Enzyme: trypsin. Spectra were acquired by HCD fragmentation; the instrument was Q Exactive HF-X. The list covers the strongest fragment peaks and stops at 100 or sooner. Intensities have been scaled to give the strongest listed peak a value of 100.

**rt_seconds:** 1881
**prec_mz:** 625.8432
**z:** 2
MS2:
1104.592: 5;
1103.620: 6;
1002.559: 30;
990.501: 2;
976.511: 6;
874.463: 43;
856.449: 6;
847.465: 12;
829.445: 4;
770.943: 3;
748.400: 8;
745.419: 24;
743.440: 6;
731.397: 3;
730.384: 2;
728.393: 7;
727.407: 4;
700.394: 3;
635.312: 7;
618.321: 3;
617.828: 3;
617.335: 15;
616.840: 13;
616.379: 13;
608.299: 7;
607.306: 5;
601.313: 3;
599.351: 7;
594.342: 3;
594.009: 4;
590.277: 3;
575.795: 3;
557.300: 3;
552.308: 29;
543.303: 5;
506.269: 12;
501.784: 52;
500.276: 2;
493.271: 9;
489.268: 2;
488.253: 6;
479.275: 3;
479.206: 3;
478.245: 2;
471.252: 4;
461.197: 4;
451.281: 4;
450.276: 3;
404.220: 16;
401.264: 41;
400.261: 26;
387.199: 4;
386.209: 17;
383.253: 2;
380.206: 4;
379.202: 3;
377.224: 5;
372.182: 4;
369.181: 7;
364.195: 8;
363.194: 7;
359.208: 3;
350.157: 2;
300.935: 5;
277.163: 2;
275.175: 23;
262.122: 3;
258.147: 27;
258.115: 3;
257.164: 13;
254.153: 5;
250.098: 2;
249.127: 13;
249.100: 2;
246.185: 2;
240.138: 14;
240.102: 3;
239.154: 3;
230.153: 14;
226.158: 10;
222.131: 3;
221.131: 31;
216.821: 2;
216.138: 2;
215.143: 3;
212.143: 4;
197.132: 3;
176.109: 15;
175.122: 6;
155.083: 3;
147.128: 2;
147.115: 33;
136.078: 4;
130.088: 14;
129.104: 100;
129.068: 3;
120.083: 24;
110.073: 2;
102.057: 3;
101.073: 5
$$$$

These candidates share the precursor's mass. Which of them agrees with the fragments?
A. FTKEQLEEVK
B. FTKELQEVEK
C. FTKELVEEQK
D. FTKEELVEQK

Answer: D, FTKEELVEQK. Matches (b and y ions) = 10 for A, 10 for B, 13 for C and 16 for D.

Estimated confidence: 0.99
Labelled peaks:
101.073 → immonium Q
102.057 → immonium E
120.083 → immonium F
129.104 → y_1-H2O
130.088 → y_1-NH3
147.115 → y_1
212.143 → internal TK-H2O
221.131 → a_2
230.153 → internal TK
249.127 → b_2
257.164 → y_2-H2O
258.147 → y_2-NH3
275.175 → y_2
359.208 → b_3-H2O
372.182 → internal EEL
377.224 → b_3
386.209 → y_3-H2O
404.220 → y_3
471.252 → internal EELV
488.253 → b_4-H2O
493.271 → y_8-NH3++
500.276 → internal KEEL
501.784 → y_8++
506.269 → b_4
543.303 → y_9-H2O++
552.308 → y_9++
599.351 → y_5-NH3
616.379 → y_5
616.840 → parent-H2O++
617.335 → parent-NH3++
635.312 → b_5
727.407 → y_6-H2O
728.393 → y_6-NH3
730.384 → b_6-H2O
745.419 → y_6
748.400 → b_6
847.465 → b_7
856.449 → y_7-H2O
874.463 → y_7
976.511 → b_8
1002.559 → y_8